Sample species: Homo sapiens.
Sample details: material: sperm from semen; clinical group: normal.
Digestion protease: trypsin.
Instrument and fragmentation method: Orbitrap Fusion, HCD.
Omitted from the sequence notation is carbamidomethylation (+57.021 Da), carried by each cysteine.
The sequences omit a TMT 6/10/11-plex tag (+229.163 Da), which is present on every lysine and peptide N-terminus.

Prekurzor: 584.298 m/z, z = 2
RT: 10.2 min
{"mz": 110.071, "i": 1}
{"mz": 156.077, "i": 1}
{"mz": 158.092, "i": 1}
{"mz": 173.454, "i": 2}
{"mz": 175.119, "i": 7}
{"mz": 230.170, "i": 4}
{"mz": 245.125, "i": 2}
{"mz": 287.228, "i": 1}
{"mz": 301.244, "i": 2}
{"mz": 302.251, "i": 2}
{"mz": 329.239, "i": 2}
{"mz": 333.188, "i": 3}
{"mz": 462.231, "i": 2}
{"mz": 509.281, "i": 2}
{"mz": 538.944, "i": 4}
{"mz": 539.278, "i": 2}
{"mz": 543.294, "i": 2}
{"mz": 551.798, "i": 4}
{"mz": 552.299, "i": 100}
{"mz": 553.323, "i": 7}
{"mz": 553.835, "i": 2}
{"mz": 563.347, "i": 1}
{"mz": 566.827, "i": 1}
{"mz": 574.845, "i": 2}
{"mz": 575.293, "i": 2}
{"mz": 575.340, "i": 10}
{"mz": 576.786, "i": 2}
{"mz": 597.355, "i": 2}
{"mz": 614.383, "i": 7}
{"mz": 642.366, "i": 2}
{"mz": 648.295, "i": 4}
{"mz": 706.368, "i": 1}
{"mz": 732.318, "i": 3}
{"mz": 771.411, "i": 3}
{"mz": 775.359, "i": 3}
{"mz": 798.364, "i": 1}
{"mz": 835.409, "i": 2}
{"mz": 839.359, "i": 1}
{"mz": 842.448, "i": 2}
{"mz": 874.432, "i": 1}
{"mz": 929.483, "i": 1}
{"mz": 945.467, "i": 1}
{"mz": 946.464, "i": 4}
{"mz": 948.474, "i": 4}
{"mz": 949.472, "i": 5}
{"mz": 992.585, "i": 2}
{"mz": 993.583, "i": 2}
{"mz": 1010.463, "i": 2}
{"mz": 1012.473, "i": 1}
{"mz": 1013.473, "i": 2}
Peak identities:
m/z 158.092: y1-NH3
m/z 175.119: y1
m/z 230.170: intact tag
m/z 245.125: y2-NH3
m/z 301.244: a1
m/z 329.239: b1
m/z 333.188: y3
m/z 462.231: y4
m/z 552.299: p-CH4SO^2+
m/z 575.293: p-H2O^2+
m/z 642.366: b4-CH4SO
m/z 706.368: b4
m/z 771.411: b5-CH4SO
m/z 775.359: y7-CH4SO
m/z 835.409: b5
m/z 839.359: y7
m/z 842.448: b6-CH4SO
m/z 929.483: b7-CH4SO
First choice: VTM[Oxidation]EEASR (fairly confident)
PTMs: oxidation on M3; Chemical formula: C44[13C]4H83N12[15N]O18S; Calculated mass: 1166.5804 Da; Explained intensity: 62%; Bonds covered: 4 of 7; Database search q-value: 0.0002; Taxon: Homo sapiens; Stretches of unproven order: T2-E4, A6-S7